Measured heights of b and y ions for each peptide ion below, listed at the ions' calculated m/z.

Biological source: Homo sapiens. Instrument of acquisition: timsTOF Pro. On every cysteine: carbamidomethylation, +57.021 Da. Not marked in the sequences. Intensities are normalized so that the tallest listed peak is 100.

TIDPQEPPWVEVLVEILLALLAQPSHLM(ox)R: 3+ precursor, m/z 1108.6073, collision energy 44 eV
330.166 24 b3+
330.168 13 y5++
427.219 67 b4+
435.238 16 y3+
534.785 61 y9++
555.277 36 b5+
572.297 40 y4+
684.320 100 b6+
756.382 27 y6+
781.373 37 b7+
884.441 31 y7+
955.478 38 y8+
1068.562 26 y9+
1252.683 12 y11+
1320.751 38 y23++
1365.767 37 y12+
1385.272 24 y24++

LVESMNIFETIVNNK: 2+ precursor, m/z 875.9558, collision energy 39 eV
375.199 70 y3+
429.234 100 b4+
560.275 79 b5+
674.318 37 b6+
817.441 53 y7+
964.510 40 y8+
1063.513 38 b9+
1191.637 48 y10+

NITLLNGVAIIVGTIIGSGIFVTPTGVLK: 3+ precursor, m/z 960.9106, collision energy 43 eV
228.134 100 b2+
329.182 92 b3+
416.287 9 y4+
442.266 35 b4+
555.350 39 b5+
614.387 50 y6+
669.393 67 b6+
715.435 44 y7+
726.414 30 b7+
825.483 66 b8+
896.520 36 b9+
961.572 45 y9+
1009.604 54 b10+
1122.688 53 b11+
1131.677 39 y11+
1275.731 30 y13+
1379.826 25 b14+

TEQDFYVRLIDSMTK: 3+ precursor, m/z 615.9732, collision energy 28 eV
379.201 56 y3+
466.233 57 y4+
520.246 11 b8++
576.788 39 b9++
581.260 92 y5+
613.334 45 y10++
690.843 63 b11++
694.344 100 y6+
1152.568 23 b9+